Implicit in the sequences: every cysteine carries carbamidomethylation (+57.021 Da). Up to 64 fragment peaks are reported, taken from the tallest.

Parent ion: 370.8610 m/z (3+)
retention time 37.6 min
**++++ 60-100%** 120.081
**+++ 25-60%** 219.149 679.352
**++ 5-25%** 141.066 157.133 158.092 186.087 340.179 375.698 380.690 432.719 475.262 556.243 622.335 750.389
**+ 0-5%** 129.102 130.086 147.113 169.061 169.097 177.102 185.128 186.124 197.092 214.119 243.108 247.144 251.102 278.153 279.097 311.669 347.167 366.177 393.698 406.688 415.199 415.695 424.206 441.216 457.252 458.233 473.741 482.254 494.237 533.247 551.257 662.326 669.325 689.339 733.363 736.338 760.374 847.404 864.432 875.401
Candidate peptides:
1. FVNAGFGRDK, almost certain, 99%
Theoretical neutral mass: 1109.5618 Da
Organism: Trichoplusia ni
Specificity: one end was not made by the enzyme
Residues whose order the peaks leave open: G7-D9
Explained peaks: 147.11 is y1, 475.26 is y4, 622.34 is y5, 311.67 is y5++, 679.35 is y6, 340.18 is y6++, 750.39 is y7, 375.70 is y7++, 864.43 is y8, 432.72 is y8++, 482.25 is y9++, 247.14 is b2, 129.10 is y1-H2O, 130.09 is y1-NH3, 457.25 is y4-H2O, 458.23 is y4-NH3, 662.33 is y6-NH3, 733.36 is y7-NH3, 847.40 is y8-NH3, 424.21 is y8-NH3++, 473.74 is y9-NH3++, 415.20 is b4-NH3, 219.15 is a2, 158.09 is int NA-CO, 186.09 is int NA, 186.12 is int VN-CO, 214.12 is int VN, 243.11 is int NAG, 120.08 is F immonium

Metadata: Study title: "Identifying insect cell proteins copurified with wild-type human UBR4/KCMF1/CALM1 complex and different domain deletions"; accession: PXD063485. Origin (species): Trichoplusia ni. Sample details: strain: High Five cells; material: purified recombinant human UBR4/KCMF1/CALM1 complex with copurified insect proteins; extract: HisTrap affinity and size-exclusion purification. The protein sample was treated with trypsin for digestion. Instrument = Orbitrap Exploris 480; fragmentation = HCD.